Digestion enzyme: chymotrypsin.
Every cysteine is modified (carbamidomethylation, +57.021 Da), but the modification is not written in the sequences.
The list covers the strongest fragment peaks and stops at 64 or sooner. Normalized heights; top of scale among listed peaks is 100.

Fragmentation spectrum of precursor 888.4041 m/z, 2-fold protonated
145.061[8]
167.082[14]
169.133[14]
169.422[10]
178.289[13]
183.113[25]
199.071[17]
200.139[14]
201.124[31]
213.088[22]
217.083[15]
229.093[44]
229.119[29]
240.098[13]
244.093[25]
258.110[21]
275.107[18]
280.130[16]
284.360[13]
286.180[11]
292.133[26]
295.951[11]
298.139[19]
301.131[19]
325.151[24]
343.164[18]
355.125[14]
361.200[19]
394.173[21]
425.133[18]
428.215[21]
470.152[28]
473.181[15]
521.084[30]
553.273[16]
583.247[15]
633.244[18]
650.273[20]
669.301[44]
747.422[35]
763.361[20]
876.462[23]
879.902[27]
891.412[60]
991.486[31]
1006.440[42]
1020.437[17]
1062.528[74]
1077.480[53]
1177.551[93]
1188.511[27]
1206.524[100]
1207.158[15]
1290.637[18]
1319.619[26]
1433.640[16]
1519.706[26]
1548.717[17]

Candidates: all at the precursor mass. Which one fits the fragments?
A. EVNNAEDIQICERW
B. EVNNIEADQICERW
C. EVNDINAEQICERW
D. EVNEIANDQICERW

Candidate B. Matched b and y ions by option: 8 for A, 11 for B, 8 for C and 8 for D.

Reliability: 99%
Peak annotations:
y2 +RW: 361.20
y4 +CE: 650.27
y5 +I: 763.36
y6 +Q: 891.41
y7 +D: 1006.44
y8 +A: 1077.48
y9 +E: 1206.52
y10 +I: 1319.62
y11 +N: 1433.64
b2 +EV: 229.12
b3 +N: 343.16
y4-NH3: 633.24
y9-H2O: 1188.51
b3-H2O: 325.15
a2: 201.12
parent-NH3++: 879.90
int(NIEA): 428.22